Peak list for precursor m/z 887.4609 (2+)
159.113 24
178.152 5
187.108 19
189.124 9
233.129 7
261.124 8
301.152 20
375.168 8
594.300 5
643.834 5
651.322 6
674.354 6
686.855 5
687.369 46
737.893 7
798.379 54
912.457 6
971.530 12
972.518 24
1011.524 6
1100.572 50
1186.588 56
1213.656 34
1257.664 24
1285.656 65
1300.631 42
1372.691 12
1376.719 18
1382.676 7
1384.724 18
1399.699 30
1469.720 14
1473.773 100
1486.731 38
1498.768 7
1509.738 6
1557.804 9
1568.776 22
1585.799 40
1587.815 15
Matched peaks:
159.113,a2
187.108,b2
301.152,b3
674.354,b6
971.530,y10
1100.572,y11
1213.656,y12
1473.773,y14
1498.768,b14-H2O
1587.815,b15
Putative IDs:
* VSNM(ox)LLEIGGLEFPAAP, probable
Molecular formula: C80H128N18O25S
Matched intensity: 32%
Cleavages seen: 6 of 16
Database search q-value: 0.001
Protein match: Nitric oxide synthase 3 (NOS3, P29474)
Location: 336-352
Species: Homo sapiens
Precursor neutral mass: 1772.907 Da
Order not fixed by the main ion series: V1-S2, M4-L5, I8-A15, A16-P17

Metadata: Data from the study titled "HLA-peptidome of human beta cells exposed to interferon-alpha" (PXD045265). The sample was prepared from Homo sapiens. Immunopeptidomics of the human ECN90 beta-cell line, resting or exposed to interferon-alpha, to see how the cytokine changes the HLA class I peptide repertoire. Only interferon-alpha-treated runs are present in this subset, with biological replicates split into odd and even HPLC fractions. HLA-I immunoprecipitation with W6/32 antibody, peptides eluted in 10% acetic acid, fractionated by RP-HPLC (odd/even pools), analysed on Ultimate 3000 RSLCnano with Fusion Lumos, C18 column, DDA, label-free. Experimental condition: strain: ECN90 beta-cell line; material: pancreatic beta cells; treatment: interferon-alpha; fraction: odd HPLC fractions pool. The peptides went into the measurement without being digested by a protease.